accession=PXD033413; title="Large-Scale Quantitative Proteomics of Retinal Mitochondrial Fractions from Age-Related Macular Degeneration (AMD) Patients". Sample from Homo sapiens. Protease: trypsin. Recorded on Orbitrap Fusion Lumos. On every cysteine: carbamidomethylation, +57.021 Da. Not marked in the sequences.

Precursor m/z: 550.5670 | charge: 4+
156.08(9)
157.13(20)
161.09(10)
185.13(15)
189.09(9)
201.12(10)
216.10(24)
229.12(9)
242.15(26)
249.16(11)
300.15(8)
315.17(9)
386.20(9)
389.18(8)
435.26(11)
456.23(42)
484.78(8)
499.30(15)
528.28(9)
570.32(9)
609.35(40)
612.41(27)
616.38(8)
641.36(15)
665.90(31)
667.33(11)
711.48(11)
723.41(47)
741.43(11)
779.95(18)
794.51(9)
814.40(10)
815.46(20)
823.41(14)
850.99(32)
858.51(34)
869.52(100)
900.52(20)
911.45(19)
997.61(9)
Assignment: IASQVAALDLGYKPGVEAIRK
Confidence in the match: 99%
Runners-up: n/a
Calculated monoisotopic mass: 2198.2423 Da
Mass error: -1.5 ppm
Taxon: Homo sapiens
Measured neutral mass: 2198.239 Da
Residues the ladder does not order: I1-A2, S3-Q4, G11-Y12, P14-V16, E17-K21
Matched peaks: {"a2": 157.13, "b2": 185.13, "internal-LD-CO": 201.12, "internal-SQ": 216.10, "internal-LD": 229.12, "internal-VAA": 242.15, "internal-ALD": 300.15, "internal-SQV": 315.17, "internal-ASQV": 386.20, "y8++": 435.26, "b6": 570.32, "y11++": 609.35, "y5": 616.38, "b7": 641.36, "y12++": 665.90, "y13++": 723.41, "y14++": 779.95, "y15++": 815.46, "y16++": 850.99, "y8": 869.52, "y17++": 900.52, "y9": 997.61}